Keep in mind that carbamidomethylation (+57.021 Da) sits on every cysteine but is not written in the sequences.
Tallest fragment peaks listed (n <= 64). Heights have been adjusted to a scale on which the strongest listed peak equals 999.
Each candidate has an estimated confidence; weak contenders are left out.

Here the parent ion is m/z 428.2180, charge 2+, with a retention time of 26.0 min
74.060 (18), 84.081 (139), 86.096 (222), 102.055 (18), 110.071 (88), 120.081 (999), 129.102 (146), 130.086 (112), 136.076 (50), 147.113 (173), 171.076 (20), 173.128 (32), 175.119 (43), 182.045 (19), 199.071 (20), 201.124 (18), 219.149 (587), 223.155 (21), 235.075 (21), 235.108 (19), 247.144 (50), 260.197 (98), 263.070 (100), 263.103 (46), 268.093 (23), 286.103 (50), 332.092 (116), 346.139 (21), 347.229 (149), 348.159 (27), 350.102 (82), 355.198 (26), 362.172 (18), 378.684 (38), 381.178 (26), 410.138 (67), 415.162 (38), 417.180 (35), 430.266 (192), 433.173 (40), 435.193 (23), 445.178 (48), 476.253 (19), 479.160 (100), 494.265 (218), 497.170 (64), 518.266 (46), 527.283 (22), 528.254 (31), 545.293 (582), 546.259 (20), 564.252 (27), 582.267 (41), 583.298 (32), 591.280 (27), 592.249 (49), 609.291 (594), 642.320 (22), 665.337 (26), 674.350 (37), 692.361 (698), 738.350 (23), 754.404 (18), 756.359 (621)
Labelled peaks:
| m/z | ion |
|---|---|
| 147.113 | y1 |
| 260.197 | y2 |
| 347.229 | y3 |
| 494.265 | y4 |
| 609.291 | y5 |
| 756.359 | y6 |
| 378.684 | y6++ |
| 247.144 | b2 |
| 362.172 | b3 |
| 129.102 | y1-H2O |
| 130.086 | y1-NH3 |
| 430.266 | y4-CH4SO |
| 476.253 | y4-H2O |
| 545.293 | y5-CH4SO |
| 591.280 | y5-H2O |
| 692.361 | y6-CH4SO |
| 738.350 | y6-H2O |
| 219.149 | a2 |
| 173.128 | internal SI-CO |
| 201.124 | internal SI |
| 235.075 | internal M(ox)S |
| 235.108 | internal FD-CO |
| 263.070 | internal DM(ox) |
| 263.103 | internal FD |
| 332.092 | internal DM(ox)S-H2O |
| 348.159 | internal M(ox)SI |
| 350.102 | internal DM(ox)S |
| 410.138 | internal FDM(ox) |
| 497.170 | internal FDM(ox)S |
| 84.081 | imm(K-NH3) |
| 86.096 | imm(L/I) |
| 120.081 | imm(F) |
Call: VFDM(ox)SIK
Confidence: 0.99
Modifications: oxidation on M4 | Molecular formula: C38H62N8O12S | Calculated monoisotopic mass: 854.4208 Da | Error: +0.8 ppm | Matched intensity: 85% | Bond coverage: 6 of 6 | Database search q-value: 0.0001 | Stretches of unproven order: none

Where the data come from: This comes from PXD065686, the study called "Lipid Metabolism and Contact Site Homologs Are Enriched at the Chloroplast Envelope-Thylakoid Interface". Taxonomy: Lathyrus oleraceus. Sample conditions: material: chloroplast membrane fraction; extract: sucrose gradient membrane fraction, in-gel tryptic digest. Enzyme used for proteolysis: trypsin. Spectra were acquired on Orbitrap Eclipse.